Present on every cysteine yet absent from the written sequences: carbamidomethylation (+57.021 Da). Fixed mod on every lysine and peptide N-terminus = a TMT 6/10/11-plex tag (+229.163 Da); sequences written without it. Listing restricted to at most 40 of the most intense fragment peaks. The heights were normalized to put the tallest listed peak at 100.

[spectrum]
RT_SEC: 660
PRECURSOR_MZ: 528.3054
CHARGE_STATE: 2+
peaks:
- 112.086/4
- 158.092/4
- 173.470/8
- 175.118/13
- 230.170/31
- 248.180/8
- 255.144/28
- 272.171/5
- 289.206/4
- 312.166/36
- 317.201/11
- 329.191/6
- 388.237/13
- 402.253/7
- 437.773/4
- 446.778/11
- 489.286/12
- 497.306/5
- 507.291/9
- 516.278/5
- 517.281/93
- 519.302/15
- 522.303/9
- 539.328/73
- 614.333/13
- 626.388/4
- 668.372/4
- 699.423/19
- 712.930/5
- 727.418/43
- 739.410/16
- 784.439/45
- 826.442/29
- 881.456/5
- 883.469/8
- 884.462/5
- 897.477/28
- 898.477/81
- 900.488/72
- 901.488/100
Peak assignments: 517.281 (b3), 539.328 (y5), 784.439 (b6), 727.418 (b5), 312.166 (y3-NH3), 230.170 (whole tag), 255.144 (y2-NH3), 699.423 (a5), 739.410 (y7), 519.302 (p-H2O++), 614.333 (b4), 388.237 (b2), 175.118 (y1), 489.286 (a3), 317.201 (b1), 522.303 (y5-NH3), 329.191 (y3), 272.171 (y2), 112.086 (imm R-NH3), 668.372 (y6), 158.092 (y1-NH3), 289.206 (a1)
Putative IDs:
1) SAEPLGPR, probability 99%
Mods: only the fixed ones; Elemental formula: C43[13C]4H79N12[15N]O14; Calculated mass: 1054.5974 Da; Precursor error: -1.1 ppm; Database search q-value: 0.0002; Residues the ladder does not order: none

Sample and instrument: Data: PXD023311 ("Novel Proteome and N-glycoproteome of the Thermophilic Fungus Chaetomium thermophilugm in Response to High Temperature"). This sample is of Thermochaetoides thermophila origin. Mycelium ground in liquid nitrogen, phenol extraction, trypsin digestion, TMT-10plex labelling, high-pH reversed-phase fractionation; HILIC glycopeptide enrichment with PNGase F deglycosylation; nanoLC-MS/MS data-dependent acquisition on Orbitrap. Protease for the digest: trypsin. Fragmentation by HCD; spectra measured on Q Exactive Plus.